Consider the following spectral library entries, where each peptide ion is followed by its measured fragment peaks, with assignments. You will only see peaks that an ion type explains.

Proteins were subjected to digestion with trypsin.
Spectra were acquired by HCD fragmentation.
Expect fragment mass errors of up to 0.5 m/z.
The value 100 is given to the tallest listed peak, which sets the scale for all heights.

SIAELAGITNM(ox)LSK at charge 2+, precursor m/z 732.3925
129.1 6 y1-H2O
173.2 52 a2
201.2 58 b2
234.2 13 y2
272.2 21 b3
347.2 10 y3
373.3 7 a4
383.3 15 b4-H2O
401.4 29 b4
494.5 7 y4
496.4 16 b5-H2O
514.4 11 b5
567.5 18 b6-H2O
585.6 12 b6
608.5 8 y5
642.5 7 b7
709.5 38 y6
723.5 8 precursor-H2O^2
822.6 15 y7
879.6 100 y8
880.5 10 y8 isotope
950.7 58 y9
951.8 10 y9 isotope
1045.6 8 y10-H2O
1063.8 24 y10
1064.8 12 y10 isotope
1192.7 9 y11
1263.8 11 y12
Match confidence: confident, 99%

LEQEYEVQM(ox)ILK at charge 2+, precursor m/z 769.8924
136.1 51 imm(Y)
215.2 100 a2
243.1 45 b2
260.1 79 y2
371.4 34 b3
373.3 28 y3
500.5 32 b4
648.5 80 y5
747.5 85 y6
876.7 91 y7
1039.7 75 y8
1168.8 31 y9
Match confidence: confident, 99%

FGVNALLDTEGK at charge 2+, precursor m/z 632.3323
204.2 52 y2
388.3 100 y7^2
434.3 42 y4
489.4 26 b5
549.4 44 y5
662.4 87 y6
775.6 27 y7
960.6 88 y9
1116.9 42 y11
Match confidence: confident, 99%

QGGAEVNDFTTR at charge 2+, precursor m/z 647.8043
169.1 23 b2-NH3
175.2 13 y1
258.2 15 y2-H2O
276.3 27 y2
297.3 35 b4-NH3
377.2 18 y3
426.1 28 b5-NH3
524.5 41 y4
639.1 100 precursor-H2O^2
753.5 98 y6
852.5 43 y7
853.4 10 y7 isotope
981.7 32 y8
1109.7 13 y10
1166.7 25 y11
Match confidence: confident, 99%

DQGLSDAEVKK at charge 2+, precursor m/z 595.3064
129.2 48 y1-H2O
147.1 36 y1
226.1 13 b2-H2O
227.1 17 b2-NH3
244.1 72 b2
258.2 21 y2-NH3
275.4 25 y2
283.0 24 b3-H2O
284.2 35 b3-NH3
301.1 100 b3
374.4 13 y3
386.3 30 a4
484.2 24 b5-NH3
574.4 39 y5
776.6 72 y7
777.6 16 y7 isotope
946.7 90 y9
947.7 37 y9 isotope
Match confidence: confident, 99%

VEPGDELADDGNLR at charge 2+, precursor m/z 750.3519
175.2 13 y1
201.2 18 a2
271.2 29 y2-NH3
459.3 13 y4
574.4 33 y5
636.4 100 y12^2
689.4 21 y6
741.4 26 precursor-H2O^2
760.5 41 y7
873.7 15 y8
1002.7 12 y9
1117.6 14 y10
1174.7 22 y11
1271.8 24 y12
Match confidence: confident, 99%